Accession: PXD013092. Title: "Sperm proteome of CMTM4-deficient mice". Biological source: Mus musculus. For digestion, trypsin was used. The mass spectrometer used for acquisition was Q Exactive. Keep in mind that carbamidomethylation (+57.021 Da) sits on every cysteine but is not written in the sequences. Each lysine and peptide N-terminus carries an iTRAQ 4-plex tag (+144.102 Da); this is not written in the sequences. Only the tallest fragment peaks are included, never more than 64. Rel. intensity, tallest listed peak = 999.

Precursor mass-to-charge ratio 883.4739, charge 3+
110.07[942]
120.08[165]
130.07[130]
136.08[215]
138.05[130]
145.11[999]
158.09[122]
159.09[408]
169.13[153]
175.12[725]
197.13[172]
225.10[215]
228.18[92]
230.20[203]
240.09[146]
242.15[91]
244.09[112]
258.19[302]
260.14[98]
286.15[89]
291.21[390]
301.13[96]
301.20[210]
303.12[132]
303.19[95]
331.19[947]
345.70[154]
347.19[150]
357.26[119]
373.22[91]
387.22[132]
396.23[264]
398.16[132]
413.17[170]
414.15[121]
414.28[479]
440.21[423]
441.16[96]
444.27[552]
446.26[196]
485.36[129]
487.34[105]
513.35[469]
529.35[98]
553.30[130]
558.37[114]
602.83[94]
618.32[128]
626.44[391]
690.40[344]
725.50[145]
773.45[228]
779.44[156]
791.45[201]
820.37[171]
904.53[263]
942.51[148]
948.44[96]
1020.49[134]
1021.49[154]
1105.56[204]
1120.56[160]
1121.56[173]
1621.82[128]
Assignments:
m/z 175.12: y1
m/z 529.35: y4
m/z 779.44: y6
m/z 942.51: y7
m/z 1105.56: y8
m/z 258.19: b1
m/z 357.26: b2
m/z 414.28: b3
m/z 513.35: b4
m/z 626.44: b5
m/z 725.50: b6
m/z 158.09: y1-NH3
m/z 286.15: y2-NH3
m/z 230.20: a1
m/z 485.36: a4
m/z 110.07: imm H
m/z 136.08: imm Y
m/z 145.11: whole tag
Best hit: LVGVLVHSGQASGGHYYSYIIQR
How sure: high, 99%
PTMs: only the fixed ones
Calculated monoisotopic mass: 2647.3993 Da
Intensity explained: 40%
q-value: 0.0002
Source protein: Ubiquitin carboxyl-terminal hydrolase 9X (Usp9x, P70398)
Residues: 1865-1887
Order taken from the database: H7-H15, S18-Y19, I20-Q22